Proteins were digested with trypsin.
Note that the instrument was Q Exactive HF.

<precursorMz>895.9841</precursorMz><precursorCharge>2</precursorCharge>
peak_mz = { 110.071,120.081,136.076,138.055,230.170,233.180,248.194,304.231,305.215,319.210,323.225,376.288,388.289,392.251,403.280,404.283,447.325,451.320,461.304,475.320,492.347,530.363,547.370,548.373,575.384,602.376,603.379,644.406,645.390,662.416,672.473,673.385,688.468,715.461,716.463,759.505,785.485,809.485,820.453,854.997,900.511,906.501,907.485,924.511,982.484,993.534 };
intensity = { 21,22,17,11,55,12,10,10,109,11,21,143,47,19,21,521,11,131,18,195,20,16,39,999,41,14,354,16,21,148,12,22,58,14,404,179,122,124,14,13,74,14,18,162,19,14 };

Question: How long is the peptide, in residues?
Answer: Peptide length = 10 residues.

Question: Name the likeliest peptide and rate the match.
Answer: [+304.2071]-VAQLC[+47.9847]DFNPK[+304.2071] (confidence 90%)

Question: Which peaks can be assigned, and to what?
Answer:
ion	m/z
y2	548.373
b1	404.283
b4	716.463
b3	603.379
b2	475.320
y5	924.511
y3	662.416
a1	376.288
y1	451.320
y4	809.485
tag ion	305.215
a4	688.468
a3	575.384
imm(F)	120.081
y3-NH3	645.390
b6	982.484
y5-NH3	907.485
y2-H2O	530.363
y3-H2O	644.406
y5-H2O	906.501
a2	447.325

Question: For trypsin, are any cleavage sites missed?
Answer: No, none.

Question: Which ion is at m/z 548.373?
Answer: The ion at m/z 548.373 is y2, corresponding to the last 2 residues (PK), charge 1+.